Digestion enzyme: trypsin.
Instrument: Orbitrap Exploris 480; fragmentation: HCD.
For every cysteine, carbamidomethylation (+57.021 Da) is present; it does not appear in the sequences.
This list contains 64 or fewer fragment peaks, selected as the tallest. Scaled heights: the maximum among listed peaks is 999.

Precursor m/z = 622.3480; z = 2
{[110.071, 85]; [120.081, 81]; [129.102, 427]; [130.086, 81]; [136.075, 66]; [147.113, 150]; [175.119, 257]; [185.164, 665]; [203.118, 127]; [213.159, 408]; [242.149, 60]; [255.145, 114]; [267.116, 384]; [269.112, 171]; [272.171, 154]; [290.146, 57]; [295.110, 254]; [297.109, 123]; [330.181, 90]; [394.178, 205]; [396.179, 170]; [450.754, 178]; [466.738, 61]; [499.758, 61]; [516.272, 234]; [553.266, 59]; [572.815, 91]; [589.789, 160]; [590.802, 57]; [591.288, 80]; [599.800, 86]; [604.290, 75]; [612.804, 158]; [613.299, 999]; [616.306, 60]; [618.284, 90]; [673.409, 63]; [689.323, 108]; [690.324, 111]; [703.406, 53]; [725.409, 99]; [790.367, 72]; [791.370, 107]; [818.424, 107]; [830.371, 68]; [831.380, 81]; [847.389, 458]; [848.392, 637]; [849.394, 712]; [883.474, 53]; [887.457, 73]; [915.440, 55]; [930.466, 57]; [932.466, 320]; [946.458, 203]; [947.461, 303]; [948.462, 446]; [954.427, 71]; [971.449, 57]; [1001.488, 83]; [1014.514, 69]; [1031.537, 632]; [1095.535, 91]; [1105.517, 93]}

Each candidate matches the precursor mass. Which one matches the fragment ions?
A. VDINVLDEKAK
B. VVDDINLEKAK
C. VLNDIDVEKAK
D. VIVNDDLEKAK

Choice D, VIVNDDLEKAK.

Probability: 99%
Explained peaks: y1 +K 147.113, y6 703.406, y7 +D 818.424, y8 +N 932.466, y8^2 466.738, y9 +V 1031.537, y9^2 516.272, y10^2 +I 572.815, b2 +VI 213.159, y1-H2O 129.102, y1-NH3 130.086, y8-NH3 915.440, y9-NH3 1014.514, a2 185.164
Probably mixed in: M[Oxidation]FVGTAAQEDR [z=2] - y1 175.119, y2 290.146, b2 295.110, b3 394.178, y5 618.284, y6 689.323, y7 790.367, y8 847.389, y9 946.458